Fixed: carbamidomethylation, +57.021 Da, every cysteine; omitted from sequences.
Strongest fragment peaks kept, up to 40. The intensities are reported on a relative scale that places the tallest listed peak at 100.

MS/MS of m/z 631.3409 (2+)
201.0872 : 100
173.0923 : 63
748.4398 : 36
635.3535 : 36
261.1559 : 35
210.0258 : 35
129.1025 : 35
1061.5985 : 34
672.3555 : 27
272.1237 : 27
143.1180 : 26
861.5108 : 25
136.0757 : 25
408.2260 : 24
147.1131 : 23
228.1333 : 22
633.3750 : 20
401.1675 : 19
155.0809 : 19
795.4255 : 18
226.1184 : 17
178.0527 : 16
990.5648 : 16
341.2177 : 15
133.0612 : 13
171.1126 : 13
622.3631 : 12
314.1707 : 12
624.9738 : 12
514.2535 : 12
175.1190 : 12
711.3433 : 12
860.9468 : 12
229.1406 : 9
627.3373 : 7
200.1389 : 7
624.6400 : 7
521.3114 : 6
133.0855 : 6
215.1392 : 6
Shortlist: {"AEAELLNLFNK": 0.99}
Modifications: none
Chemical formula: C57H92N14O18
Theoretical neutral mass: 1260.6714 Da
Share of listed intensity explained: 64%
Cleavages seen: 9 of 10
Neutral mass: 1260.667 Da
Stretches of unproven order: A1-E2
Explained peaks: y1-H2O+ at 129.1025, y1+ at 147.1131, a2+ at 173.0923, internal LN-CO at 200.1389, b2+ at 201.0872, internal LN at 228.1333, y2+ at 261.1559, b3+ at 272.1237, internal AEL at 314.1707, internal LLN at 341.2177, b4+ at 401.1675, y3+ at 408.2260, b5+ at 514.2535, y4+ at 521.3114, b6+ at 627.3373, y5+ at 635.3535, y6+ at 748.4398, y7+ at 861.5108, y8+ at 990.5648, y9+ at 1061.5985

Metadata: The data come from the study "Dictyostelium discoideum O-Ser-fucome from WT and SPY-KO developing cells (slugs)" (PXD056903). Sample origin: Dictyostelium discoideum. Anti-FOS antibody bead immunoprecipitation from CHAPS lysate, elution with methylfucoside in urea, reduction, alkylation, LysC/trypsin digestion, C18 cleanup; nanoLC 75 min gradient, Q Exactive Plus, stepped HCD, top 20. Sample details: strain: AX3; genotype: wild type; treatment: immunoprecipitation with anti-O-Ser-fucose antibody; extract: anti-FOS immunoprecipitate. Enzymatic digestion was performed using trypsin. These are HCD spectra acquired on Q Exactive Plus.